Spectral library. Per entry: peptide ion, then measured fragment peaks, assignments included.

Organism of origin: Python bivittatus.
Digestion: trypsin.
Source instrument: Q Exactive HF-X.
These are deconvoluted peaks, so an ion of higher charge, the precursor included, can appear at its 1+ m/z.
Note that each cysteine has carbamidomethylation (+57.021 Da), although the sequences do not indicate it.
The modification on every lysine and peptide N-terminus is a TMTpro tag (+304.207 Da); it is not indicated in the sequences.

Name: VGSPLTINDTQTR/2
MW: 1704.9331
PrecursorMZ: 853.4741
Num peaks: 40
175.12 7 y(1)
230.17 6
233.18 3
259.14 2 y(2)-NH3
305.21 7 whole tag
376.29 9 a(1)
404.28 17 b(1)
451.32 2
461.30 5 b(2)
505.27 28 y(4)
520.34 4 a(3)
548.34 12 b(3)
620.30 1 y(5)
717.32 2 y(6)-NH3
734.34 3 y(6)
758.47 4 b(5)
841.51 3 b(6)-H2O
847.43 2 y(7)
859.52 5 b(6)
948.48 4 y(8)
972.60 2 b(7)
1158.61 14 y(10)
1201.68 4 b(9)
1245.64 3 y(11)
1302.66 18 y(12)
1401.73 3
1473.77 2
1476.78 4
1501.78 2
1505.79 2
1527.79 4
1531.80 11
1544.80 32
1549.82 60
1549.94 2
1574.80 5
1625.87 2
1661.91 3
1687.93 6
1705.94 100 p
Estimated confidence: secure